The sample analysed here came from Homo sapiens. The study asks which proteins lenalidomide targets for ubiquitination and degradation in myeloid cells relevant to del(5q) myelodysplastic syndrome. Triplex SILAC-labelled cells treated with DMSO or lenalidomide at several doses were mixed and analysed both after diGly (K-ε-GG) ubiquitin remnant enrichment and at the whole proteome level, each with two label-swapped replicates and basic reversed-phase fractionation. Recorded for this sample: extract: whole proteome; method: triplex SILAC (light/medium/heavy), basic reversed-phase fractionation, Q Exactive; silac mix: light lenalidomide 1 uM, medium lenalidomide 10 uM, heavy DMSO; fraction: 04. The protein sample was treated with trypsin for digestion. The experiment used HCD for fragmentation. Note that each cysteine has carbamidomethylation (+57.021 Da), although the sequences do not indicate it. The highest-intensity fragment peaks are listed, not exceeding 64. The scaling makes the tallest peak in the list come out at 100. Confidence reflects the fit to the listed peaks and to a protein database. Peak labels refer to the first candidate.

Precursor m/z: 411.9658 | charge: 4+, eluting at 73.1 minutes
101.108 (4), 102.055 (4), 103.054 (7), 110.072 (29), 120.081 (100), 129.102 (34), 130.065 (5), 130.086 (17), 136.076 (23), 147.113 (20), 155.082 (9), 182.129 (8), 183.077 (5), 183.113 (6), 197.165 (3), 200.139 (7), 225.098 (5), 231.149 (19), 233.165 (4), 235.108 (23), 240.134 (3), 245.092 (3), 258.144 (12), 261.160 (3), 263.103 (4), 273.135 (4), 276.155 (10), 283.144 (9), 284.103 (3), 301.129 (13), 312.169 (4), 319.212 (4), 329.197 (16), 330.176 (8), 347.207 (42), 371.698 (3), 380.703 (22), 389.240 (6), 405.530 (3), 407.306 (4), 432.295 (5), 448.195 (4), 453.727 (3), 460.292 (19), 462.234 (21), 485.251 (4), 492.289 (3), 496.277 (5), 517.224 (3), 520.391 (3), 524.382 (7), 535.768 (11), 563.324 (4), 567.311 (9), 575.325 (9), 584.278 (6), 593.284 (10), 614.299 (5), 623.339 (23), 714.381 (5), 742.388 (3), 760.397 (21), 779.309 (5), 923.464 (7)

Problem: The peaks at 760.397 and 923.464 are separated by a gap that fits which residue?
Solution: Spacing 163.067 -> tyrosine (Y), residue mass 163.063.

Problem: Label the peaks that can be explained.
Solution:
  147.113 y1 +K
  276.155 y2 +E
  389.240 y3 +L
  623.339 y5 +SF
  312.169 y5(2+)
  760.397 y6 +H
  380.703 y6(2+)
  923.464 y7 +Y
  462.234 y7(2+)
  535.768 y8(2+) +F
  593.284 y9(2+) +D
  200.139 b2 +KA
  347.207 b3 +F
  460.292 b4 +L
  129.102 y1-H2O
  130.086 y1-NH3
  258.144 y2-H2O
  742.388 y6-H2O
  371.698 y6-H2O(2+)
  584.278 y9-H2O(2+)
  182.129 b2-H2O
  183.113 b2-NH3
  329.197 b3-H2O
  101.108 a1
  319.212 a3
  432.295 a4
  225.098 internal-HS
  233.165 internal-FL-CO
  235.108 internal-SF
  261.160 internal-FL
  263.103 internal-DF
  273.135 internal-YH-CO
  301.129 internal-YH
  448.195 internal-FYH
  485.251 internal-HSFL
  102.055 E immonium
  110.072 H immonium
  120.081 F immonium
  136.076 Y immonium

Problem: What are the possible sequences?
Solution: KAFLDFYHSFLEK
Confidence: 0.99
Alternative assignments: none